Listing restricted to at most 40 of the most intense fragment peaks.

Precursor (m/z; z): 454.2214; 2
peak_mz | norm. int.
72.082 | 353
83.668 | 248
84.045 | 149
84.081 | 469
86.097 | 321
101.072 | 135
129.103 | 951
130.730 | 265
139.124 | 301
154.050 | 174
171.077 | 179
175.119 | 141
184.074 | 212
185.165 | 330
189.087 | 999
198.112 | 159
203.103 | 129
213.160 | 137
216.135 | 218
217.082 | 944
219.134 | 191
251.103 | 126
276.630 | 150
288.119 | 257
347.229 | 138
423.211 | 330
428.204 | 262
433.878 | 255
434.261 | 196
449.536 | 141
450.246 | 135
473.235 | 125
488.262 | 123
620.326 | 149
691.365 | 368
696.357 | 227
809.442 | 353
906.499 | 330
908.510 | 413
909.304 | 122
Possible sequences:
* SEAADSKSL: 99%
Elemental formula: C36H62N10O17
Error: -1.3 ppm
Matched intensity: 37%
Cleavages seen: 5 of 8
Neutral mass: 906.428 Da
Marked peaks: 84.045: imm E-H2O, 84.081: imm K-NH3, 86.097: imm L/I, 189.087: a2, 217.082: b2, 219.134: y2, 288.119: b3, 347.229: y3, 434.261: y4, 620.326: y6, 691.365: y7

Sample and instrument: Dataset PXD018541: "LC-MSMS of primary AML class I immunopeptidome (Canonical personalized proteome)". Species sampled: Homo sapiens. Sample details: material: xenograft tumor from NSG mouse; clinical group: acute myeloid leukemia; extract: MHC class I peptides. Digestion: none; peptides measured without protease treatment. For these measurements the instrument was Q Exactive HF.